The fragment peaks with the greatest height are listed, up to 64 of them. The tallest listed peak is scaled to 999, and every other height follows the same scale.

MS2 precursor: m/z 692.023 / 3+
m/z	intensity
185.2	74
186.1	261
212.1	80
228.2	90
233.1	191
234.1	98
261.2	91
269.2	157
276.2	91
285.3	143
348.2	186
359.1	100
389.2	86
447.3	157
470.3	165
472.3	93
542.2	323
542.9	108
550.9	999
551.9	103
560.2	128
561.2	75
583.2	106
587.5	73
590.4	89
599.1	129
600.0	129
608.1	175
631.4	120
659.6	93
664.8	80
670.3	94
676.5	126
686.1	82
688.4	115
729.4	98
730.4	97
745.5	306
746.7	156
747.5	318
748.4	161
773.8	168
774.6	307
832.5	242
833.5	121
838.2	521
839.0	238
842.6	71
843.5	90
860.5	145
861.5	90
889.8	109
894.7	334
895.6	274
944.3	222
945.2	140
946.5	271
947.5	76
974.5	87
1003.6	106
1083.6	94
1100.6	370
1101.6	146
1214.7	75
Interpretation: LFQTDAAINPGNSGGALVNSK (99%)
Modifications: none | Monoisotopic mass: 2073.0491 Da | Explained intensity: 50% | Bond coverage: 14 of 20 | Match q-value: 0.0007 | Source protein: Peptidase S1 and S6 chymotrypsin/Hap (Ccel_2990, B8I8V2) | Protein positions: 269-289 | Organism: Ruminiclostridium cellulolyticum | Neutral mass: 2073.047 Da | Termini: one end was not made by the enzyme | Order not shown by the fragments: L1-F2, T4-A6, A16-L17, N19-K21
Peak assignments: 348.2 y3, 447.3 y4, 631.4 y6, 688.4 y7, 745.5 y8, 832.5 y9, 946.5 y10, 1003.6 y11, 1100.6 y12, 550.9 y12++, 1214.7 y13, 608.1 y13++, 261.2 b2, 389.2 b3, 676.5 b6, 747.5 b7, 860.5 b8, 974.5 b9, 1083.6 y12-NH3, 472.3 b4-H2O, 587.5 b5-H2O, 729.4 b7-H2O, 842.6 b8-H2O, 233.1 a2, 843.5 y18++ or b8-NH3, 686.1 precursor-H2O+++, 748.4 b7 M+1, 833.5 y9 M+1, 861.5 b8 M+1, 947.5 y10 M+1, 1101.6 y12 M+1

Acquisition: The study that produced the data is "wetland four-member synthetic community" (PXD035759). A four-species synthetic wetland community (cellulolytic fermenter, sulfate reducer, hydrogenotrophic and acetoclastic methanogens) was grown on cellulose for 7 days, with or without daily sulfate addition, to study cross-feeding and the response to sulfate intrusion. Sample details: organism: Ruminiclostridium cellulolyticum + Desulfovibrio vulgaris + Methanospirillum hungatei + Methanosaeta concilii; strain: H10 + Hildenborough + JF-1 + GP6; material: cells (quad-culture cell pellet); medium: modified VM medium with 10 g/L cellulose. For digestion, trypsin was used. Acquired on LTQ Orbitrap Elite with HCD. Fragments were measured at unit resolution, so match them within 0.5 m/z.